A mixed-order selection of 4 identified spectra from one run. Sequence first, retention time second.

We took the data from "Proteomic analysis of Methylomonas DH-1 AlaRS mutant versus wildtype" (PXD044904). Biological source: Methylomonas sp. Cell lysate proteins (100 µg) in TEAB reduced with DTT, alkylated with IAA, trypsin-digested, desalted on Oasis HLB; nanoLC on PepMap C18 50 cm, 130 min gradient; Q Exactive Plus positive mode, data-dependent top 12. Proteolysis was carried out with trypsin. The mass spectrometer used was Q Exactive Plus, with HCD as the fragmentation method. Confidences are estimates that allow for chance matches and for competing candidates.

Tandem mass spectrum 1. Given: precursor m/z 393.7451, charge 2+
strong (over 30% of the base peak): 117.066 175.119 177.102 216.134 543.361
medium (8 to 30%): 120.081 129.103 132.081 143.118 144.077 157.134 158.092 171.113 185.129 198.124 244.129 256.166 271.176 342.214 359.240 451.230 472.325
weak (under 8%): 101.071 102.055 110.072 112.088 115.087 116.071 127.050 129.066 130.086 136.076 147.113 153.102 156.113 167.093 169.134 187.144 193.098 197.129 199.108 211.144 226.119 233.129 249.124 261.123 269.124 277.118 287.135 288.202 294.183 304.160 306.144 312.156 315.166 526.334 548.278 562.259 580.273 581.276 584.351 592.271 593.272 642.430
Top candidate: [+57.0215]-SVAIALR
Confidence in the match: probable
Assignments: immonium R-NH3 at 112.088, a1 at 117.066, internal VA-CO at 143.118, internal AI-CO at 157.134, y1-NH3 at 158.092, internal VA at 171.113, y1 at 175.119, internal AI at 185.129, a2 at 216.134, b2-H2O at 226.119, b2 at 244.129, internal AIA at 256.166, y2-NH3 at 271.176, y2 at 288.202, b3 at 315.166, y3-NH3 at 342.214, y3 at 359.240, y4 at 472.325, y5-NH3 at 526.334, y5 at 543.361, y6 at 642.430
RT: 21.6 min

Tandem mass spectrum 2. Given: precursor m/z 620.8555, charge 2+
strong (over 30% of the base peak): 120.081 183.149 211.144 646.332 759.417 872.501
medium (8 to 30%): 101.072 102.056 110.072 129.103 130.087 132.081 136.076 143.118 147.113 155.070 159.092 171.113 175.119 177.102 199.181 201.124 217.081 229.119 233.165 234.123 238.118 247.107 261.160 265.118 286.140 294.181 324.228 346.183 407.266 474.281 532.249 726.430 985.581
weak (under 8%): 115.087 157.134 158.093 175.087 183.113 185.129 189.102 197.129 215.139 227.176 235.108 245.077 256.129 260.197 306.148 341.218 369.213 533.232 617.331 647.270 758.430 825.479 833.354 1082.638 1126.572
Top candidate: ASPILLGDIWR
Confidence in the match: confident
Assignments: y1-NH3 at 158.093, immonium W at 159.092, y1 at 175.119, b3-H2O at 238.118, b3 at 256.129, internal LGD at 286.140, internal PIL at 324.228, a4 at 341.218, b4 at 369.213, y3 at 474.281, y5 at 646.332, y6 at 759.417, y7 at 872.501, y8 at 985.581, y9 at 1082.638
RT: 42.3 min

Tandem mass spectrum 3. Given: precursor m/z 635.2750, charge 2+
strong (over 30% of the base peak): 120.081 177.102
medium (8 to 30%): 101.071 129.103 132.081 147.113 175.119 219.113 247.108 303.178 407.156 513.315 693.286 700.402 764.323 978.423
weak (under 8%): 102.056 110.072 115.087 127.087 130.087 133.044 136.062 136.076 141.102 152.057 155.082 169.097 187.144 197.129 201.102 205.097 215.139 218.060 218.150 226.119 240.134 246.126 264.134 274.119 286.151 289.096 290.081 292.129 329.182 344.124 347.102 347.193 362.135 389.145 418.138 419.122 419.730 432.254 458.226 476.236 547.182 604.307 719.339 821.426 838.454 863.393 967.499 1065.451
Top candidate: [+57.0215]-FSDVAGC[+57.0215]EEAK
Confidence in the match: probable
Assignments: immonium E at 102.056, immonium F at 120.081, y1-H2O at 129.103, y1-NH3 at 130.087, immonium C(cam) at 133.044, y1 at 147.113, a1 at 177.102, b1 at 205.097, internal GC[+57.0215] at 218.060, y2 at 218.150, a2 at 264.134, b2-H2O at 274.119, internal AGC[+57.0215] at 289.096, internal C[+57.0215]E at 290.081, b2 at 292.129, y3-H2O at 329.182, internal GC[+57.0215]E at 347.102, y3 at 347.193, b3-H2O at 389.145, b3 at 407.156, internal AGC[+57.0215]E at 418.138, internal C[+57.0215]EE at 419.122, y4-H2O at 458.226, y4 at 476.236, y6 at 693.286, y7 at 764.323, y8 at 863.393, y9 at 978.423, y10 at 1065.451
RT: 17.7 min

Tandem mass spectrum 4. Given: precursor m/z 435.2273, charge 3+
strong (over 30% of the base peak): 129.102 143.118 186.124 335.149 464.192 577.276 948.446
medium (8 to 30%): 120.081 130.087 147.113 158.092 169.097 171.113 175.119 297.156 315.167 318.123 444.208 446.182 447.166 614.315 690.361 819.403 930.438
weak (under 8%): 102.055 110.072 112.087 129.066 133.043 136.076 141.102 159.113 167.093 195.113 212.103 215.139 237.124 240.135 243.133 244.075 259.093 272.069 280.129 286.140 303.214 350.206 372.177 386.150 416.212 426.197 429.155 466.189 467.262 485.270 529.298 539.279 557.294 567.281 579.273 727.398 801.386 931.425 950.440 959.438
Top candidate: AVGKEEIIEC[+57.0215]R
Confidence in the match: confident
Assignments: immonium E at 102.055, immonium R-NH3 at 112.087, immonium C(cam) at 133.043, a2 at 143.118, y1-NH3 at 158.092, b2 at 171.113, y1 at 175.119, internal GK at 186.124, internal EI-CO at 215.139, internal EI at 243.133, internal EE at 259.093, internal GKE-H2O at 297.156, internal GKE at 315.167, y2-NH3 at 318.123, y2 at 335.149, internal EEI at 372.177, internal GKEE at 444.208, y3-H2O at 446.182, y3-NH3 at 447.166, y3 at 464.192, b5-H2O at 467.262, b5 at 485.270, y9++ at 567.281, y4 at 577.276, b6 at 614.315, y5 at 690.361, b7 at 727.398, y6-H2O at 801.386, y6 at 819.403, y7-H2O at 930.438, y7-NH3 at 931.425, y7 at 948.446
RT: 16.2 min